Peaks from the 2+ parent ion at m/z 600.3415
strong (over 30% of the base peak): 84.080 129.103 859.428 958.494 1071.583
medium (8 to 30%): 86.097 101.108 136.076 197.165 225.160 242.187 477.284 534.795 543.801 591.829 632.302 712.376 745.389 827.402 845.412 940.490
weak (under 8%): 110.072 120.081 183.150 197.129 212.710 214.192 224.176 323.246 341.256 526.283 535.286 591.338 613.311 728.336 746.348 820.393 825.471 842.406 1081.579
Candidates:
* KLVNIRNDDI	near certain
Modified residues: none
Molecular formula: C51H90N16O17
Monoisotopic mass: 1198.6670 Da
Precursor error: +1.2 ppm
Bond coverage: 7 of 9
Observed mass: 1198.668 Da
Peak labels: [(84.080, "immonium K-NH3"), (86.097, "immonium L/I"), (101.108, "a1+"), (214.192, "a2+"), (224.176, "b2-H2O+"), (225.160, "b2-NH3+"), (242.187, "b2+"), (323.246, "b3-H2O+"), (341.256, "b3+"), (477.284, "b8++"), (526.283, "b9-NH3++"), (534.795, "b9++"), (591.338, "precursor-H2O++"), (591.829, "precursor-NH3++"), (632.302, "y5+"), (745.389, "y6+"), (842.406, "y7-NH3+"), (859.428, "y7+"), (940.490, "y8-H2O+"), (958.494, "y8+"), (1071.583, "y9+")]

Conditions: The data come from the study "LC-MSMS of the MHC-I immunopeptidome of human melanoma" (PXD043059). The sample comes from Homo sapiens. Sample details: extract: MHC class I immunoprecipitated peptides. The samples were not digested with a protease. Measured on orbitrap.